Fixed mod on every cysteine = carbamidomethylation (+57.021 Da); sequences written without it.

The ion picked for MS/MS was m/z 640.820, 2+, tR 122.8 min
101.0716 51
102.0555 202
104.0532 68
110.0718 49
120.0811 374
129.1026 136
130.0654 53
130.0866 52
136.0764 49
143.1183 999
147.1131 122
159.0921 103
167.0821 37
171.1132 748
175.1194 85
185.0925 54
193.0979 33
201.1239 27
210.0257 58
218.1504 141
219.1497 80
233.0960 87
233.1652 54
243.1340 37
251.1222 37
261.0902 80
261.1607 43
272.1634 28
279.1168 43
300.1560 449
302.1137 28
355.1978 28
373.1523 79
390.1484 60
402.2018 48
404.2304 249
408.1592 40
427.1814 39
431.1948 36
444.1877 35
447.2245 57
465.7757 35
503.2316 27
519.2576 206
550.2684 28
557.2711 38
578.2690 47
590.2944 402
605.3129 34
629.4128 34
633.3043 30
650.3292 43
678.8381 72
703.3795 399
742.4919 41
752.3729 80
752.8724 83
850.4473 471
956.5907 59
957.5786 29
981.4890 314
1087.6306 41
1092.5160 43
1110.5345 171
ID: GLEMFLADWAK - 99%
Mods: none | Molecular formula: C60H89N13O16S | Calculated mass: 1279.6271 Da | Explained intensity: 83% | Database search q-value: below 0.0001
Ions assigned:
101.0716 51 none
102.0555 202 immonium E
104.0532 68 immonium M
110.0718 49 none
120.0811 374 immonium F
129.1026 136 y1-H2O
130.0654 53 none
130.0866 52 y1-NH3
136.0764 49 none
143.1183 999 a2
147.1131 122 y1
159.0921 103 immonium W
167.0821 37 none
171.1132 748 b2
175.1194 85 none
185.0925 54 none
193.0979 33 none
201.1239 27 y2-NH3
210.0257 58 none
218.1504 141 y2
219.1497 80 none
233.0960 87 int EM-CO
233.1652 54 int FL-CO
243.1340 37 int LE
251.1222 37 int MF-CO
261.0902 80 int EM
261.1607 43 int FL
272.1634 28 a3
279.1168 43 int MF
300.1560 449 b3
302.1137 28 int DW
355.1978 28 none
373.1523 79 int ADW
390.1484 60 int EMF-H2O
402.2018 48 none
404.2304 249 y3
408.1592 40 int EMF
427.1814 39 none
431.1948 36 b4
444.1877 35 int ADWA
447.2245 57 int FLAD
465.7757 35 none
503.2316 27 none
519.2576 206 y4
550.2684 28 a5
557.2711 38 none
578.2690 47 b5
590.2944 402 y5
605.3129 34 none
629.4128 34 none
633.3043 30 none
650.3292 43 none
678.8381 72 none
703.3795 399 y6
742.4919 41 none
752.3729 80 none
752.8724 83 none
850.4473 471 y7
956.5907 59 none
957.5786 29 none
981.4890 314 y8
1087.6306 41 none
1092.5160 43 y9-H2O
1110.5345 171 y9
Probable co-eluting peptide: VFQTGADLMDVLVNLKR/3 at m/z 640.35, with 175.1194 [y1], 629.4128 [y5], 742.4919 [y6], 956.5907 [y8], 1087.6306 [y9]

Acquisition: Enzyme used for proteolysis: trypsin. Data acquired on Q Exactive.